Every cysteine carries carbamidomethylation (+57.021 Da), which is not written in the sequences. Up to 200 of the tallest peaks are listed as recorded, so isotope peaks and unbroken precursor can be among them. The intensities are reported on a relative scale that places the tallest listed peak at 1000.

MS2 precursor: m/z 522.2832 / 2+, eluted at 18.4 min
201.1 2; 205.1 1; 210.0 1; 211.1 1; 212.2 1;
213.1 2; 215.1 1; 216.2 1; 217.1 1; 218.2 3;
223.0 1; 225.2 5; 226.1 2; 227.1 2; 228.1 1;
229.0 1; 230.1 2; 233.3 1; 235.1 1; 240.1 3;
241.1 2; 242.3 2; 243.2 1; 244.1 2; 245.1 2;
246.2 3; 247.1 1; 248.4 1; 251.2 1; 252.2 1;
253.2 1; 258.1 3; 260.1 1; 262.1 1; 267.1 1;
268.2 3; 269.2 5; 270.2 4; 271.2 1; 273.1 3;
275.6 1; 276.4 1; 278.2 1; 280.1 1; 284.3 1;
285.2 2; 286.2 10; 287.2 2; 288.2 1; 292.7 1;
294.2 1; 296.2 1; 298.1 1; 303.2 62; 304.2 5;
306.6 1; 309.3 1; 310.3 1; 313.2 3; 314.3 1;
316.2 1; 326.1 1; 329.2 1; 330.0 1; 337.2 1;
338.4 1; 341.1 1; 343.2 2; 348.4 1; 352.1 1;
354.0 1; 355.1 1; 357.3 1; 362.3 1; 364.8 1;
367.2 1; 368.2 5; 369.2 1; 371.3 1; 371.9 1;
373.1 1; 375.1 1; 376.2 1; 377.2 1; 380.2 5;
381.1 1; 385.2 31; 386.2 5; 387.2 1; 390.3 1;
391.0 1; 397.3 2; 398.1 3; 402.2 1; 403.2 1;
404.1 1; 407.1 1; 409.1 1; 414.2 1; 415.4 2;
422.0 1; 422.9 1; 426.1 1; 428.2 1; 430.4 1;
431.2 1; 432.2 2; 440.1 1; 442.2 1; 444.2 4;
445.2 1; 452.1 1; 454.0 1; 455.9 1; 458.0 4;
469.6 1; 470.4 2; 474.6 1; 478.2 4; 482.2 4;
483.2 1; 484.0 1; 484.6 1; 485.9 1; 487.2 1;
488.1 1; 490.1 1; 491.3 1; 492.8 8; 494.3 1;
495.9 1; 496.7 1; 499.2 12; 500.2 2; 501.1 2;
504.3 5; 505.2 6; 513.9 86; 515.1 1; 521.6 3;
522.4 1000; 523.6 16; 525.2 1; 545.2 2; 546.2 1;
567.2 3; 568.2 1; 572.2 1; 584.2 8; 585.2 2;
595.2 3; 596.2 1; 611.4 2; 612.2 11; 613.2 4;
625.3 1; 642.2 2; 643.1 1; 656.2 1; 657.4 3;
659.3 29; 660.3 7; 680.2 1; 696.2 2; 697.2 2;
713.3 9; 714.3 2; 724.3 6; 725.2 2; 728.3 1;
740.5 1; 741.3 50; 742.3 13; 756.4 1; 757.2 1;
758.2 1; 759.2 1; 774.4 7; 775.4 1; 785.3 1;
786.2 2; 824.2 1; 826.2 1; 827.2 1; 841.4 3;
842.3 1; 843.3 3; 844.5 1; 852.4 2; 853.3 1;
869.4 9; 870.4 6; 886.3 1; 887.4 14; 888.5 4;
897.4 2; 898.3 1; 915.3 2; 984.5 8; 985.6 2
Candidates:
1. RLDNIEQR (prob. 0.99)
Molecular formula: C42H74N16O15; Theoretical neutral mass: 1042.5520 Da; Explained intensity: 19%; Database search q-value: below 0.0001; Protein match: Uncharacterized protein (zpaI, S5DTL1); Residues: 33-40; Neutral mass: 1042.552 Da; Order taken from the database: none
Interpreted peaks: y2 (303.2), y3 (432.2), y4 (545.2), y5 (659.3), y6 (774.4), y7 (887.4), b2 (270.2), b3 (385.2), b4 (499.2), b5 (612.2), b6 (741.3), b7 (869.4), b3-17 (368.2), b4-17 (482.2), b5-17 (595.2), b6-17 (724.3), b7-17 (852.4), a5 (584.2), a6 (713.3), a7 (841.4), b3-17 iso1 (369.2), b3 iso1 (386.2), b4-17 iso1 (483.2), b4 iso1 (500.2), y4 iso1 (546.2), b5-17 iso1 (596.2), b5 iso1 (613.2), y5 iso1 (660.3), b6-17 iso1 (725.2), b6 iso1 (742.3), y6 iso1 (775.4), b7-17 iso1 (853.3), b7 iso1 (870.4), y7 iso1 (888.5)

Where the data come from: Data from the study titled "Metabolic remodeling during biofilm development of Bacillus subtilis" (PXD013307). Source species: Bacillus subtilis subsp. subtilis NCIB 3610 = ATCC 6051 = DSM 10. Protease used: trypsin. Fragmentation method: HCD. The fragment scans are low resolution (about ±0.5 m/z).